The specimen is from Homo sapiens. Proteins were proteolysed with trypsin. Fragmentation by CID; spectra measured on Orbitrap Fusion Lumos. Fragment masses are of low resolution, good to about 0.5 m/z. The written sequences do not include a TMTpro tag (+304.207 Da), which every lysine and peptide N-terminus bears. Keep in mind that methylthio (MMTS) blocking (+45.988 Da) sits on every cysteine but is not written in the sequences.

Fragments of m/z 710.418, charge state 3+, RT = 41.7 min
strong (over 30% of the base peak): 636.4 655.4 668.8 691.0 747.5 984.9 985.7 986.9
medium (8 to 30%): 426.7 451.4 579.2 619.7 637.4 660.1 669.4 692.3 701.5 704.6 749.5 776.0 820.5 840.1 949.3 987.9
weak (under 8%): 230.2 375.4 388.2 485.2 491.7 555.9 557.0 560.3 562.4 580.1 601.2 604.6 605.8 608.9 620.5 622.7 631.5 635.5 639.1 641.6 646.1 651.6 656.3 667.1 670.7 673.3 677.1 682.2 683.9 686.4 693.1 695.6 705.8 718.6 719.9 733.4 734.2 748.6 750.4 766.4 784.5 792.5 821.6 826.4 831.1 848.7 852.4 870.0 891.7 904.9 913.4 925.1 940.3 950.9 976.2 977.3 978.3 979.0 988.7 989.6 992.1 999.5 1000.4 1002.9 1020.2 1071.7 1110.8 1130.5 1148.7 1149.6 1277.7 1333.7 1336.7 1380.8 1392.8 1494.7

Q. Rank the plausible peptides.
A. KDEEQAALGQK
Reliability: very high

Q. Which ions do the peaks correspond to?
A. y1 = 451.4 | y2 = 579.2 | y3 = 636.4 | y4 = 749.5 | y5 = 820.5 | y6 = 891.7 | y8 = 1148.7 | y9 = 1277.7 | b2^2 = 426.7 | b4^2 = 555.9 | b5^2 = 619.7 | b6^2 = 655.4 | b7^2 = 691.0 | b8^2 = 747.5 | b9^2 = 776.0 | b10^2 = 840.1 | y2-17 = 562.4 | b10-18^2 = 831.1 | precursor-18^3 = 704.6 | y2 isotope = 580.1 | y3 isotope = 637.4 | y4 isotope = 750.4 | y5 isotope = 821.6 | y8 isotope = 1149.6

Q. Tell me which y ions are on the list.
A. y1, y2, y3, y4, y5, y6, y8 and y9.

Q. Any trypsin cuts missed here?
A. Count: 1. Location: after K1.